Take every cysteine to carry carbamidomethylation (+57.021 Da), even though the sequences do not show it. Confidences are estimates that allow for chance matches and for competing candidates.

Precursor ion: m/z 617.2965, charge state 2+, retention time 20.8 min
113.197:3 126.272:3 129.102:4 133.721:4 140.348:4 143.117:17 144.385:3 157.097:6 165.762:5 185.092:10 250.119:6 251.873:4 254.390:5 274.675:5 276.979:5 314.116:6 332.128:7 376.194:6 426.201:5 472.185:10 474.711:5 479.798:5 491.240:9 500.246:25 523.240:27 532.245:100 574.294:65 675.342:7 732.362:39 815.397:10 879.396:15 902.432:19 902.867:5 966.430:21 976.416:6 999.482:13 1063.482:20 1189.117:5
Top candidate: AVPSM(ox)GTPTGGSR [very high, 99%]
Mods: oxidation on M5; Theoretical neutral mass: 1232.5819 Da; Precursor error: -2.8 ppm; Intensity explained: 81%; Cleavages seen: 7 of 12; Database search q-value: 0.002; Organism: Flavobacterium johnsoniae; Specificity: one end was not made by the enzyme
Annotation:
a2	143.117
int(PS-CO)	157.097
int(PS)	185.092
int(PSM(ox)-H2O)	314.116
int(PSM(ox))	332.128
y4	376.194
y10-H2O(2+)	474.711
y11-CH4SO(2+)	500.246
y11-H2O(2+)	523.240
y11(2+)	532.245
y6	574.294
y7	675.342
y8	732.362
y9-CH4SO	815.397
y9	879.396
y10-CH4SO	902.432
y10	966.430
y11-CH4SO	999.482
y11	1063.482

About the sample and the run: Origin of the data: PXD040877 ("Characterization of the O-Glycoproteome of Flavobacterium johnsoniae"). The sample under study is from Flavobacterium johnsoniae UW101. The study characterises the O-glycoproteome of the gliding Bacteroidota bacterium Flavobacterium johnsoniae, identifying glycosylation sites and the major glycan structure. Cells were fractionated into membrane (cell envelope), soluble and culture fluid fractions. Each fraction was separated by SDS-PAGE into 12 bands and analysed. Recorded for this sample: strain: UW101; extract: SDS-PAGE gel bands, trypsin digest. Proteolytic enzyme: trypsin. The mass spectrometer used for acquisition was Orbitrap Fusion Lumos.